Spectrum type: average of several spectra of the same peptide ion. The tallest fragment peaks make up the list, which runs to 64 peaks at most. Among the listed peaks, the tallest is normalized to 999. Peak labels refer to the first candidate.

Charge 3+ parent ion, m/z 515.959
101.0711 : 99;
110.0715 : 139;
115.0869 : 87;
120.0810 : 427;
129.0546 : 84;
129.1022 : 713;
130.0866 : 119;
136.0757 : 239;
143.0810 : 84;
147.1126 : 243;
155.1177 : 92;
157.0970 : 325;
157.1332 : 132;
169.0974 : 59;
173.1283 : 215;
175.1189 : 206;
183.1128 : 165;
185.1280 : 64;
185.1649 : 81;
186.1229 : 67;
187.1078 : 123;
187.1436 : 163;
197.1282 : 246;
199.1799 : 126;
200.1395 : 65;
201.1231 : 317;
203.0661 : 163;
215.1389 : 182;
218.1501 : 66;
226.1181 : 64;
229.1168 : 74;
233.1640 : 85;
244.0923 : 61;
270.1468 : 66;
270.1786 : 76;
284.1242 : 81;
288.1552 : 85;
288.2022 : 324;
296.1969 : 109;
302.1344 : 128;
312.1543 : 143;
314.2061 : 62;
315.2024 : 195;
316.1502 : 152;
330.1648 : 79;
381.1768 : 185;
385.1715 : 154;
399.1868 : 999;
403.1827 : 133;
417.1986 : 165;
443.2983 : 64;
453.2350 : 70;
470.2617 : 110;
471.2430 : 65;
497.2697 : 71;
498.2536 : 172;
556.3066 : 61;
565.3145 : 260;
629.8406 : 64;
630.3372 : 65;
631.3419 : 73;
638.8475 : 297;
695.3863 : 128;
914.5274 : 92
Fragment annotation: 147.1126 y1 +K; 218.1501 y2 +A; 315.2024 y3 +P; 443.2983 y4 +K; 914.5274 y8; 565.3145 y10++ +SQ; 638.8475 y11++ +F; 695.3863 y12++ +L; 157.0970 b1 +[+43.0058]-L; 270.1786 b2 +L; 130.0866 y1-NH3; 200.1395 y2-H2O; 201.1231 y2-NH3; 556.3066 y10-H2O++; 629.8406 y11-H2O++; 630.3372 y11-NH3++; 129.1022 a1; 101.0711 imm(Q); 120.0810 imm(F)
Assignment: [+43.0058]-LLFSQDDIKKPAK (confidence 99%)
Modifications: carbamylation on the N-terminus
Formula: C70H116N18O21
Monoisotopic mass: 1544.8562 Da
Order taken from the database: S4-Q5, D6-K9

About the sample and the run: Material from Escherichia coli was analysed. Fragmentation method: HCD.